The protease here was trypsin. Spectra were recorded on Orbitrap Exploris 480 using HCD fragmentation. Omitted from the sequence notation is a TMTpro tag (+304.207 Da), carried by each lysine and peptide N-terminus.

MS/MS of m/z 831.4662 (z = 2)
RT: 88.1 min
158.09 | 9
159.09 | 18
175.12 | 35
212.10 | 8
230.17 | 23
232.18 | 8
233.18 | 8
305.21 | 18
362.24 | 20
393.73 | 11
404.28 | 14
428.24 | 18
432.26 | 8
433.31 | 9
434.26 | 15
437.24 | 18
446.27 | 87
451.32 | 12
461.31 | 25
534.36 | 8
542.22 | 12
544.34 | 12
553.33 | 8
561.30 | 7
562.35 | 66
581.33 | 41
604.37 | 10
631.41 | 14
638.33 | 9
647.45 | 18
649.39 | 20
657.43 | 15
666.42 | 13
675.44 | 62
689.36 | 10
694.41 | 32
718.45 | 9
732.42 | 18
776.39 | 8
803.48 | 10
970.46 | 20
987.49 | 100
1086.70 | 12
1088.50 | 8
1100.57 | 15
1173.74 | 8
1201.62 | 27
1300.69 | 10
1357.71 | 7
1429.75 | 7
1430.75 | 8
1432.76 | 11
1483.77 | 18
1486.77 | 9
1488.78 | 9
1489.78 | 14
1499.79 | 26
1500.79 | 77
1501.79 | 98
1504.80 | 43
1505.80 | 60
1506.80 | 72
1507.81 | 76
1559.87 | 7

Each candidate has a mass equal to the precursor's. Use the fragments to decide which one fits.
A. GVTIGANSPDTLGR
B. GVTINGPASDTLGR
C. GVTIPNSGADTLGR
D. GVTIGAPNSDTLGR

C, sequence GVTIPNSGADTLGR.

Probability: 0.99
Fragment annotation: 175.12 (y1 +R), 446.27 (y4 +TLG), 561.30 (y5 +D), 689.36 (y7 +GA), 776.39 (y8 +S), 987.49 (y10 +PN), 1100.57 (y11 +I), 1201.62 (y12 +T), 1300.69 (y13 +V), 362.24 (b1 +G), 461.31 (b2 +V), 562.35 (b3 +T), 675.44 (b4 +I), 158.09 (y1-NH3), 970.46 (y10-NH3), 544.34 (b3-H2O), 657.43 (b4-H2O), 433.31 (a2), 534.36 (a3), 647.45 (a4), 542.22 (int PNSGAD), 305.21 (cleaved tag)